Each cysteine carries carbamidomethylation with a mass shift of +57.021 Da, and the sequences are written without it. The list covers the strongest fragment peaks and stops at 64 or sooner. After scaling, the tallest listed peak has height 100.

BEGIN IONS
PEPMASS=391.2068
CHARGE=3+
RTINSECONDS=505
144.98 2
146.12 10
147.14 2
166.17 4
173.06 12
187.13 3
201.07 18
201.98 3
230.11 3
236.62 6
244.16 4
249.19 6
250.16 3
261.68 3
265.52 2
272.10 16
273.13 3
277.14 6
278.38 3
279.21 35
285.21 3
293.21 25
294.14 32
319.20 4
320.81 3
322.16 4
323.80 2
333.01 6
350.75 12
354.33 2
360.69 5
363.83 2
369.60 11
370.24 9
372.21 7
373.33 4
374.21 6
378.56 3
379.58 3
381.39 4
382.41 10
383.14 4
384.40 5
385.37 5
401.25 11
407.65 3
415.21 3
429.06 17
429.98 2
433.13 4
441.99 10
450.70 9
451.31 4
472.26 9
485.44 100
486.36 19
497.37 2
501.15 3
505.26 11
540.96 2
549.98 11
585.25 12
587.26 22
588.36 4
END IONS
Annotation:
y2	272.10
y3	401.25
y3++	201.07
y4	472.26
y5	587.26
y5++	294.14
b5	585.25
b5++	293.21
b6++	350.75
b8++	450.70
y5 M+1	588.36
Leading candidate: TRDLVDAEPR
Certainty: firm, 99%
Molecular formula: C48H82N16O18
Monoisotopic mass: 1170.5993 Da
Precursor mass error: -0.6 ppm
Bonds covered: 4 of 9
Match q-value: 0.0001
Source protein: Uncharacterized protein (Tb08.28L1.320, Q57YY3)
Measured neutral mass: 1170.599 Da
Order not shown by the fragments: T1-V5, P9-R10

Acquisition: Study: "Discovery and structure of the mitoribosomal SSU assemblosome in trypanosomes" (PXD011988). Sample species: Trypanosoma brucei brucei TREU927. Conditions of this sample: strain: TREU927; material: affinity-purified mitoribosomal small subunit assembly intermediate. Proteins were digested with trypsin. The peptides were measured on LTQ Orbitrap Elite. Expect fragment mass errors of up to 0.5 m/z.